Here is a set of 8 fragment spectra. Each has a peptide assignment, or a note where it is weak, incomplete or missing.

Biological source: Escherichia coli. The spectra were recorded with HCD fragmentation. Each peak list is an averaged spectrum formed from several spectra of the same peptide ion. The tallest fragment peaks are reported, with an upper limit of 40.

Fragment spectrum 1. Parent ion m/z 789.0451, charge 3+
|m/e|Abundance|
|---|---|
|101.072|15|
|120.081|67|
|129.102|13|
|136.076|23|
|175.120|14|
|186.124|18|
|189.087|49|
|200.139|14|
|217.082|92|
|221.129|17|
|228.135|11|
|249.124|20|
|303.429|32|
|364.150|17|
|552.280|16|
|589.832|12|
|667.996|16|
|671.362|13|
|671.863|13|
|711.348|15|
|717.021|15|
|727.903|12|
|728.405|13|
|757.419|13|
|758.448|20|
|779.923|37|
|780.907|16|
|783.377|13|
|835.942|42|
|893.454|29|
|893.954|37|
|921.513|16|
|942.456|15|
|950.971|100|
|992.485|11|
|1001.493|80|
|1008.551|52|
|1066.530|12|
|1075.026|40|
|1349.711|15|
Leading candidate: SEFTN(deam)DSELYHGNRVPFVPR
Probability: 99%
Lower-ranked matches: none
Explained peaks: 120.081 -> imm. F, 136.076 -> imm. Y, 175.120 -> y1, 186.124 -> y3++, 189.087 -> a2, 217.082 -> b2, 221.129 -> int. FT-CO, 249.124 -> int. FT, 364.150 -> b3, 589.832 -> y10++, 667.996 -> y17+++, 671.362 -> y11++, 671.863 -> y11++ M+1, 717.021 -> y18+++, 727.903 -> y12++, 728.405 -> y12++ M+1, 783.377 -> precursor-NH3+++, 835.942 -> y14++, 893.454 -> y15++, 893.954 -> y15++ M+1, 942.456 -> y16-NH3++, 950.971 -> y16++, 992.485 -> y17-H2O++, 1001.493 -> y17++, 1075.026 -> y18++

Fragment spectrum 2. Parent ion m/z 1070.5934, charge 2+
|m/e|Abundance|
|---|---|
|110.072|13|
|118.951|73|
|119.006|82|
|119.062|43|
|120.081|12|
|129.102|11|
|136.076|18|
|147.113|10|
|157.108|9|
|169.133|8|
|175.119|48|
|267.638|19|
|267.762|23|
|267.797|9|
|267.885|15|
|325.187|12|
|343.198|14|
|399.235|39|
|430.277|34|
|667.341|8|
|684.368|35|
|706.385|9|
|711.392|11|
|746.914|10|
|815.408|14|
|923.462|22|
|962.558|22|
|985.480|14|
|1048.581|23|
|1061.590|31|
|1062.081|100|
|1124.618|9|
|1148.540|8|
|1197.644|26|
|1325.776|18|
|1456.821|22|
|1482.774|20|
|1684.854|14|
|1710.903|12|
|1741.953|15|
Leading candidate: RLEGVEMPLVTLTAAEALAR
Probability: 90%
Lower-ranked matches: none
Protein: Uncharacterized protein YhfG (yhfG, P0ADX5)
Explained peaks: 157.108 -> y1-H2O, 175.119 -> y1, 399.235 -> b3, 430.277 -> y4, 667.341 -> b6-NH3, 684.368 -> b6, 711.392 -> b13-H2O++, 746.914 -> b14-H2O++, 815.408 -> b7, 1061.590 -> precursor-H2O++, 1062.081 -> precursor-NH3++, 1124.618 -> b10, 1325.776 -> y13, 1456.821 -> y14, 1710.903 -> b16, 1741.953 -> y17

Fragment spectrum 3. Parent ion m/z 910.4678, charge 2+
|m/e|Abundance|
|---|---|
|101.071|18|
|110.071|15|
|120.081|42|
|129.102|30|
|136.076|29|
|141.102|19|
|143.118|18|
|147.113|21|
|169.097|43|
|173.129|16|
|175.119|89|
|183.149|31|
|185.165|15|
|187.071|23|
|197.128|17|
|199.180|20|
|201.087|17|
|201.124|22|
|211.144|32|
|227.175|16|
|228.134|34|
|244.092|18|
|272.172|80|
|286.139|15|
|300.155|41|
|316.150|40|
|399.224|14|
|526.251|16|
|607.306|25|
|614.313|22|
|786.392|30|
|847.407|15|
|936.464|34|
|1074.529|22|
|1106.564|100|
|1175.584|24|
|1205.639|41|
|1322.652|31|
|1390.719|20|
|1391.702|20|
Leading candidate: SDILN(deam)AVGITLDETTTR
Probability: 90%
Lower-ranked matches: none
Protein: Glycine dehydrogenase (decarboxylating) (gcvP, P33195)
Explained peaks: 175.119 -> y1, 228.134 -> int. AVG, 286.139 -> int. N(deam)AV, 300.155 -> int. LN(deam)A, 316.150 -> b3, 399.224 -> int. LN(deam)AV, 526.251 -> b5-H2O, 607.306 -> y5, 936.464 -> y8, 1106.564 -> y10, 1205.639 -> y11, 1391.702 -> y13

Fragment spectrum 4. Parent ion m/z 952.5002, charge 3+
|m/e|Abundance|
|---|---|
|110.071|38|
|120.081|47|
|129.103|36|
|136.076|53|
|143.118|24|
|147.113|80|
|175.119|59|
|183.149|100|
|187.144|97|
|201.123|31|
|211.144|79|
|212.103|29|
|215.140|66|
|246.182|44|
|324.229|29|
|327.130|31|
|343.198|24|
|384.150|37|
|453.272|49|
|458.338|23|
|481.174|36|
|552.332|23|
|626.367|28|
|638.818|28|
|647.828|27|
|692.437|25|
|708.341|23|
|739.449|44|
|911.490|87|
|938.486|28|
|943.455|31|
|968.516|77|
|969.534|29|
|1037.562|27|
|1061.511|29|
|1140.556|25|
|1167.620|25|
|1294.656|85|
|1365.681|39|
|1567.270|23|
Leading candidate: RPTTLGLGDGPN(deam)DAPLLEVMDYAVIVK
Probability: 90%
Lower-ranked matches: none
Protein: Mannosyl-3-phosphoglycerate phosphatase (yedP, P76329)
Explained peaks: 129.103 -> y1-H2O, 136.076 -> imm. Y, 147.113 -> y1, 246.182 -> y2, 324.229 -> int. PLL, 327.130 -> int. GDGP, 453.272 -> int. PLLE, 458.338 -> y4, 481.174 -> int. MDYA, 552.332 -> int. PLLEV, 626.367 -> b6, 692.437 -> y6, 739.449 -> b7, 911.490 -> b9, 938.486 -> y8, 968.516 -> b10, 969.534 -> b10 M+1, 1037.562 -> y9

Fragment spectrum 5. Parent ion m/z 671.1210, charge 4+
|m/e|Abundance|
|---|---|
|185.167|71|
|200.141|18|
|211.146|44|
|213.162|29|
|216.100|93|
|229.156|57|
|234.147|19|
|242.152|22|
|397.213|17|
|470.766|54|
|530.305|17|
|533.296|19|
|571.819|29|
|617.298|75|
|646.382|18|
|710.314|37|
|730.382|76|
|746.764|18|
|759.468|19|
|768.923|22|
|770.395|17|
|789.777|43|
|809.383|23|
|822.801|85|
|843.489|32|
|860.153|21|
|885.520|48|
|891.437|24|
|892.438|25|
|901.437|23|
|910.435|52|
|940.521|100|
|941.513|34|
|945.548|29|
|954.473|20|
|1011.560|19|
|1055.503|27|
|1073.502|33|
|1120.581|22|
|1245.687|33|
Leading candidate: SQVEARPVVASQAIGDKWLISEGLK
Probability: 90%
Lower-ranked matches: none
Protein: Multidrug export protein AcrE (acrE, P24180)
Explained peaks: 216.100 -> b2, 242.152 -> int. AIG, 533.296 -> y5, 646.382 -> y6, 746.764 -> y21+++, 759.468 -> y7, 789.777 -> y22+++, 822.801 -> y23+++, 945.548 -> y8, 1245.687 -> y11

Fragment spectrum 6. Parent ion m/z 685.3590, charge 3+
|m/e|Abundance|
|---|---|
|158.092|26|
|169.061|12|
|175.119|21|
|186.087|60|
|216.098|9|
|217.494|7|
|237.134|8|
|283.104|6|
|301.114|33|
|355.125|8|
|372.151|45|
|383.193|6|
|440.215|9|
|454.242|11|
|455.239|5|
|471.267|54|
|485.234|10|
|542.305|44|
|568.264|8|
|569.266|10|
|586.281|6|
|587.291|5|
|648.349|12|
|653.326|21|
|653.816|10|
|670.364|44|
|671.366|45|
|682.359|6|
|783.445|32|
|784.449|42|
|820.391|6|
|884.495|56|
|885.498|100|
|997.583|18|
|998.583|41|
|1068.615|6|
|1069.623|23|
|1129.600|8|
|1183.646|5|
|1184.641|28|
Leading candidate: SAEQLRN(deam)ADALTLQAPAQR
Probability: 95%
Lower-ranked matches: none
Protein: Glucose-1-phosphatase (agp, P19926)
Explained peaks: 158.092 -> y1-NH3, 175.119 -> y1, 454.242 -> y4-NH3, 455.239 -> y4-NH3 M+1, 471.267 -> y4, 542.305 -> y5, 670.364 -> y6, 783.445 -> y7, 884.495 -> y8, 997.583 -> y9, 1068.615 -> y10, 1183.646 -> y11

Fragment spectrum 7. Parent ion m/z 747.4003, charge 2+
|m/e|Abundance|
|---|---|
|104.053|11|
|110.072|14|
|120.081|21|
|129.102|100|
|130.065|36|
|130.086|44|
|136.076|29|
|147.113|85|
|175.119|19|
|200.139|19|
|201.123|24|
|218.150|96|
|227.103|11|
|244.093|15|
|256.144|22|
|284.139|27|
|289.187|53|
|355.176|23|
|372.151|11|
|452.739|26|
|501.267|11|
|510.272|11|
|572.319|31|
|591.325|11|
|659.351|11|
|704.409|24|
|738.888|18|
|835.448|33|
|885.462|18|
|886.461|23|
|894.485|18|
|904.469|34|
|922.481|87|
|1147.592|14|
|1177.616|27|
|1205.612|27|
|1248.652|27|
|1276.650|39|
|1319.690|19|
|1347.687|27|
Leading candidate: RYLGTIMSPWAAK
Probability: 99%
Lower-ranked matches: none
Protein: Serine/threonine kinase YeaG (yeaG, P0ACY3)
Explained peaks: 104.053 -> imm. M, 129.102 -> y1-H2O, 130.086 -> y1-NH3, 136.076 -> imm. Y, 147.113 -> y1, 200.139 -> y2-H2O, 201.123 -> y2-NH3, 218.150 -> y2, 256.144 -> int. PW-CO, 284.139 -> int. PW, 289.187 -> y3, 355.176 -> int. PWA, 452.739 -> b8-H2O++, 501.267 -> b9-H2O++, 510.272 -> b9++, 572.319 -> y5, 591.325 -> b5, 659.351 -> y6, 704.409 -> b6, 738.888 -> precursor-NH3++, 835.448 -> b7, 885.462 -> y8-H2O, 894.485 -> a8, 904.469 -> b8-H2O, 922.481 -> b8, 1177.616 -> a10, 1205.612 -> b10, 1248.652 -> a11, 1276.650 -> b11, 1319.690 -> y12-H2O, 1347.687 -> b12

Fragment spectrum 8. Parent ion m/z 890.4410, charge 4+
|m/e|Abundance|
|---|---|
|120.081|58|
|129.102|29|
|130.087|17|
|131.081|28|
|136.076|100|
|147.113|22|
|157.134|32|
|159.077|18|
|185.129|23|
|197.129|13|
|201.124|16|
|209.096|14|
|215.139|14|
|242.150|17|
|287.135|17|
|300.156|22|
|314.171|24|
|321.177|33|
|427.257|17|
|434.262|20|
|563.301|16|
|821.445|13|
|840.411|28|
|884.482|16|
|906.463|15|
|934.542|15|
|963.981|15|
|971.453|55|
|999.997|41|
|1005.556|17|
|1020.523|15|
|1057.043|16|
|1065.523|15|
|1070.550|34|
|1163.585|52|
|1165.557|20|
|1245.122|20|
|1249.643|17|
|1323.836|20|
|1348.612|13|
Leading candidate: SAQIN(deam)NIRPEFDREIVDIVDYVMNYEISSK
Probability: 45%
Lower-ranked matches: SAQINN(deam)IRPEFDREIVDIVDYVMNYEISSK (confidence 40%)
The doubt is over which residue is modified.
Protein: 2-methylcitrate dehydratase (prpD, P77243)
Explained peaks, assuming the first: 120.081 -> imm. F, 129.102 -> y1-H2O, 130.087 -> y1-NH3, 131.081 -> a2, 136.076 -> imm. Y, 147.113 -> y1, 159.077 -> b2, 201.124 -> int. IS, 242.150 -> int. QI, 287.135 -> b3, 321.177 -> y3, 427.257 -> int. VDIV, 434.262 -> y4, 563.301 -> y5, 840.411 -> y7, 971.453 -> y8, 999.997 -> b17++, 1163.585 -> b20++, 1245.122 -> b21++, 1348.612 -> y11